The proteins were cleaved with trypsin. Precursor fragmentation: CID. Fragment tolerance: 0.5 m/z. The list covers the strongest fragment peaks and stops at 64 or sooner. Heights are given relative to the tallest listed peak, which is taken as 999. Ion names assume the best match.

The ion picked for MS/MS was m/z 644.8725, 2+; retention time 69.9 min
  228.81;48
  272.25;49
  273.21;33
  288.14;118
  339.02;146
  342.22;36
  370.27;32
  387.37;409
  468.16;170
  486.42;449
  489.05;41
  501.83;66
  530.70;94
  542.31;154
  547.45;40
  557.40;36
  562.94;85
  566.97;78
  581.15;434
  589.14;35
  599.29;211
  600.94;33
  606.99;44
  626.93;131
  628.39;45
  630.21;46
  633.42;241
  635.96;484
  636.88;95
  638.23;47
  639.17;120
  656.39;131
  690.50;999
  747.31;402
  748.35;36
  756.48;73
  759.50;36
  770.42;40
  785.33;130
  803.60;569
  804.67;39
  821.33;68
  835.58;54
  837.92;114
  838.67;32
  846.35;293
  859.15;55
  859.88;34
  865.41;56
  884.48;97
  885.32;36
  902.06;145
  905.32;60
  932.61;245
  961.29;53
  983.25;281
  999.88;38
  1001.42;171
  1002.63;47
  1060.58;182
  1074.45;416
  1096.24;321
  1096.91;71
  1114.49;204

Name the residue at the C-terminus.
R (arginine).

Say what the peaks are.
y2 (288.14), y3 (387.37), y4 (486.42), y5 (633.42), y6 (690.50), y7 (803.60), y8 (932.61), y10 (1060.58), b6 (599.29), b7 (656.39), b10 (1001.42), b11 (1114.49), y3-NH3 (370.27), b5-H2O (468.16), b7-H2O (638.23), b8-H2O (785.33), b9-H2O (884.48), a7 (628.39), prec-H2O^2+ (635.96), y7 M+1 (804.67), b9-H2O M+1 (885.32)

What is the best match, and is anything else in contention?
EVGAELGFVVIR
ID confidence: 0.90

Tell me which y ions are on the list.
y2, y3, y4, y5, y6, y7, y8 and y10.

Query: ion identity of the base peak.
m/z 690.50 is identified as y6, representing the last 6 residues (GFVVIR), charge 1+.

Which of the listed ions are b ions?
b6, b7, b10 and b11.

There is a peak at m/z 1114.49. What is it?
At m/z 1114.49: b11, corresponding to the first 11 residues (EVGAELGFVVI), charge 1+.